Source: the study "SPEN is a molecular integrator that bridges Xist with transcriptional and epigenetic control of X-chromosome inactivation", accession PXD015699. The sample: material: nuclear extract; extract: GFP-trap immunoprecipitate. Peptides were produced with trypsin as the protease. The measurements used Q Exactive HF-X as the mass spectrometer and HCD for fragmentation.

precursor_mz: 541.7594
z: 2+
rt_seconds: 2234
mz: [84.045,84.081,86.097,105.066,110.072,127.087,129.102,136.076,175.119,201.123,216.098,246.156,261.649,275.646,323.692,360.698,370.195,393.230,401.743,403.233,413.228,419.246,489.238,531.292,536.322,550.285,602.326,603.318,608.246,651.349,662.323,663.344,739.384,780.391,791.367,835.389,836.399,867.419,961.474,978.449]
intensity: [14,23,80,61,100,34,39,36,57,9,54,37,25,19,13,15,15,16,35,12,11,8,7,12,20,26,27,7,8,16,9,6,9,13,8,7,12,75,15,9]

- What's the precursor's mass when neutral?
  1081.504 Da, the result of (m/z minus 1.00728) times 2.

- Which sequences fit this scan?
  SQSEDTFLR
Reliability: almost certain

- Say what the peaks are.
  84.05 → immonium E-H2O
86.10 → immonium L/I
175.12 → y_1
216.10 → b_2
489.24 → y_8-H2O++
536.32 → y_4
651.35 → y_5
780.39 → y_6
867.42 → y_7
978.45 → y_8-NH3

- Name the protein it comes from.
  Zinc finger protein 652 (Znf652, Q5DU09), residues 586 to 594 (other genes whose proteins hold it: 1).

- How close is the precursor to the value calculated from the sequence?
  The deviation from the calculated m/z of 541.7593 is +0.2 ppm.

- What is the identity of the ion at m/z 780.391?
  The ion at m/z 780.391 is y_6, corresponding to the last 6 residues (EDTFLR), charge 1+.